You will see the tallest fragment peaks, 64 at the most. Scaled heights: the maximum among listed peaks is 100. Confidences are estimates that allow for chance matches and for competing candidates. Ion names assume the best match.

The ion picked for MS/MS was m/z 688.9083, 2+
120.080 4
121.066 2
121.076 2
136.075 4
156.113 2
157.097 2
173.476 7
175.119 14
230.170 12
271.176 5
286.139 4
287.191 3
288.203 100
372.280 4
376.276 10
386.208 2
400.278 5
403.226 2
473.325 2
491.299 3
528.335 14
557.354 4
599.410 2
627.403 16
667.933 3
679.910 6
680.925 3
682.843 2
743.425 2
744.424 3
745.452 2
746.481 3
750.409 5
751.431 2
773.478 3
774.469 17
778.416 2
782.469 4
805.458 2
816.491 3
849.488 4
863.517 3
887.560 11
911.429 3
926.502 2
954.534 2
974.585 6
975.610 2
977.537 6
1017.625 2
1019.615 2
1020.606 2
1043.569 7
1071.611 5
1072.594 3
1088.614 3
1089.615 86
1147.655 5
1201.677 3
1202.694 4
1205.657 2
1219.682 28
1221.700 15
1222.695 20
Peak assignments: y1 (175.12) | y2 (288.20) | y3 (403.23) | y6 (750.41) | y7 (849.49) | y8 (977.54) | b1 (287.19) | b2 (400.28) | b3 (528.34) | b4 (627.40) | b5 (774.47) | b6 (887.56) | b7 (974.59) | b8 (1089.62) | b9 (1202.69) | y2-NH3 (271.18) | y3-NH3 (386.21) | b8-H2O (1071.61) | b8-NH3 (1072.59) | a2 (372.28) | a4 (599.41) | a5 (746.48) | precursor-H2O++ (679.91) | imm(F) (120.08) | cleaved tag (230.17)
Candidate peptides:
- (+229.16)-GLQVFISDIR (confidence 0.99)
Mods: a TMT 6/10/11-plex tag on the N-terminus; Theoretical neutral mass: 1375.8026 Da; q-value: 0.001; From protein: Clathrin adaptor alpha/beta/gamma-adaptin appendage Ig-like subdomain domain-containing protein (CHLRE_12g488850v5, A0A2K3D282); Position in protein: 9-18; Precursor neutral mass: 1375.802 Da; Residues whose order the peaks leave open: none

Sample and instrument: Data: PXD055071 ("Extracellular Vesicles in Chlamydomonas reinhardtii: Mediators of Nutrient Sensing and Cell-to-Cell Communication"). Origin (species): Chlamydomonas reinhardtii. Recorded for this sample: material: extracellular vesicles from culture medium. Proteins were subjected to digestion with trypsin. The spectra come from Orbitrap Fusion, and fragmentation was by HCD.